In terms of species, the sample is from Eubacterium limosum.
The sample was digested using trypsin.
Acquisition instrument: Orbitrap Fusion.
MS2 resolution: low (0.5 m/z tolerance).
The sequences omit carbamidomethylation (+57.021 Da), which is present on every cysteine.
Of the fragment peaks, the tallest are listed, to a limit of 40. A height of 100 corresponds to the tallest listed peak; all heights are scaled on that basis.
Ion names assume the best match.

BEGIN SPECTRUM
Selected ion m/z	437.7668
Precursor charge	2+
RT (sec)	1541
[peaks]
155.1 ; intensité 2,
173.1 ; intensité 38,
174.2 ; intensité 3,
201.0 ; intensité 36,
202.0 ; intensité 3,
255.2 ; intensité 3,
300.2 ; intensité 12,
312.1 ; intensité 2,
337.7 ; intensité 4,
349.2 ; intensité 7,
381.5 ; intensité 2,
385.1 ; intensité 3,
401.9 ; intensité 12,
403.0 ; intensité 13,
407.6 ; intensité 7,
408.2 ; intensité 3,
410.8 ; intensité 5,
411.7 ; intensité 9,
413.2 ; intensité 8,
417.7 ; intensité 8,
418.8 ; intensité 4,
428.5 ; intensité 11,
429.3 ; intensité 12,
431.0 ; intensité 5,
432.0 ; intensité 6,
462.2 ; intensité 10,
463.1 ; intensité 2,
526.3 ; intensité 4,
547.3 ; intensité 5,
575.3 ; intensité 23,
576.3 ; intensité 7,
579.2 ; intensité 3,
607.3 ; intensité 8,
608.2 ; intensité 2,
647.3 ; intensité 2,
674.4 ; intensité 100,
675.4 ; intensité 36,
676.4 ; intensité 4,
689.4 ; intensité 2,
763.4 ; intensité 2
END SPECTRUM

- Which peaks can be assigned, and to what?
  a2 at 173.1 | b2 at 201.0 | b3 at 300.2 | y6++ at 337.7 | y3 at 349.2 | b4 at 413.2 | p-H2O++ at 428.5 | y4 at 462.2 | y4 isotope at 463.1 | b5 at 526.3 | y5 at 575.3 | y5 isotope at 576.3 | y6 at 674.4 | y6 isotope at 675.4

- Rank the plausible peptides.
  SIVIISDK
Match confidence: firm

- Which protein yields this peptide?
  3-dehydroquinate synthase (aroB, A0AAC9QQY9), residues 38 to 45.

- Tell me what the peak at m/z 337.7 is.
  m/z 337.7 corresponds to y6++, i.e. the last 6 residues (VIISDK), charge 2+.